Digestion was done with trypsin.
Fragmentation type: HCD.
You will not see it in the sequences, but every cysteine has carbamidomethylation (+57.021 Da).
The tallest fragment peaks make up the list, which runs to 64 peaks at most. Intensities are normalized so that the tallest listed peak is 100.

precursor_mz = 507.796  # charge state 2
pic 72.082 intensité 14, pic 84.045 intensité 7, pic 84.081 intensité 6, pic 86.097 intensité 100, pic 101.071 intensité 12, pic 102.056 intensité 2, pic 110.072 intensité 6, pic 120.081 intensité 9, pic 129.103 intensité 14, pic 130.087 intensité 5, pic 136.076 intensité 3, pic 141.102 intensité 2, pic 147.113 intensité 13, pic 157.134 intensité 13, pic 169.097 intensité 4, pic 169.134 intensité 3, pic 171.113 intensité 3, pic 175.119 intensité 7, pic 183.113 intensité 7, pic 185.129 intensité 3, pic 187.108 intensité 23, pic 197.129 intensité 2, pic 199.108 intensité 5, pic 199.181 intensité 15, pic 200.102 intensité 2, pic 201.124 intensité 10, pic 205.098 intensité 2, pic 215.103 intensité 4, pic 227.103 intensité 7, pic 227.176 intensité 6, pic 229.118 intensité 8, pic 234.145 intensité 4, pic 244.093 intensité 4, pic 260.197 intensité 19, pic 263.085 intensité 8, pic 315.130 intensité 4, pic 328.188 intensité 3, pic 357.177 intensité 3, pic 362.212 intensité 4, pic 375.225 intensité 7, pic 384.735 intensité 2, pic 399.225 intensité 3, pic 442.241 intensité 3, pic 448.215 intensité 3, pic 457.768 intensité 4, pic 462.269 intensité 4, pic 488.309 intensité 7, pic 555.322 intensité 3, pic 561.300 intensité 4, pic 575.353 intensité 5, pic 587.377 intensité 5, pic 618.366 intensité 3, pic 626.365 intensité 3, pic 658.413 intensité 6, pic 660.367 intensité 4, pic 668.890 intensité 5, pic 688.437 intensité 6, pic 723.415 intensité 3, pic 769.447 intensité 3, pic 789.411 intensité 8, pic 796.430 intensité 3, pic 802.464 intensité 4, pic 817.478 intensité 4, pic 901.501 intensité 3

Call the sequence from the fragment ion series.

The neutral mass of the precursor (m/z 507.796, 2+) is 1013.577 Da.

y ladder, starting at 19.018 for water plus a proton, read from the C-terminus:
y1 147.113: +128.095 = K
y2 260.197: +113.084 = L/I
y3 375.225: +115.028 = D
y4 488.309: +113.084 = L/I
y5 587.377: +99.068 = V
y6 658.413: +71.036 = A
y8 901.501: +243.088 = perhaps D + Q, or E + N, or G + W (order unknown)
Taking the last y ion from MH+ leaves 113.08 = L/I

b series, read from the N-terminus, beginning at a proton (1.007):
b2 229.118: +228.111 = perhaps D + L/I, or E + V, or M + P (order unknown)
b3 357.177: +128.059 = Q

Between the cleavages of b 229.118 and y 901.501, by the precursor mass: 115.03 = D

LDQAVLDLK, calculated mass 1013.576 Da, is the peptide that was matched. Telling L from I takes more than these masses.

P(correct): 0.99
Peak assignments:
| m/z | ion |
|---|---|
| 72.082 | immonium V |
| 84.045 | immonium Q-NH3 |
| 84.081 | immonium K-NH3 |
| 86.097 | immonium L/I |
| 101.071 | immonium Q |
| 129.103 | y1-H2O |
| 130.087 | y1-NH3 |
| 147.113 | y1 |
| 171.113 | int. AV |
| 200.102 | int. QA |
| 201.124 | a2 |
| 229.118 | b2 |
| 244.093 | int. DQ |
| 260.197 | y2 |
| 315.130 | int. DQA |
| 328.188 | int. VLD |
| 357.177 | b3 |
| 375.225 | y3 |
| 384.735 | y7-H2O^2 |
| 399.225 | int. AVLD |
| 488.309 | y4 |
| 587.377 | y5 |
| 658.413 | y6 |
| 769.447 | y7-NH3 |
| 901.501 | y8 |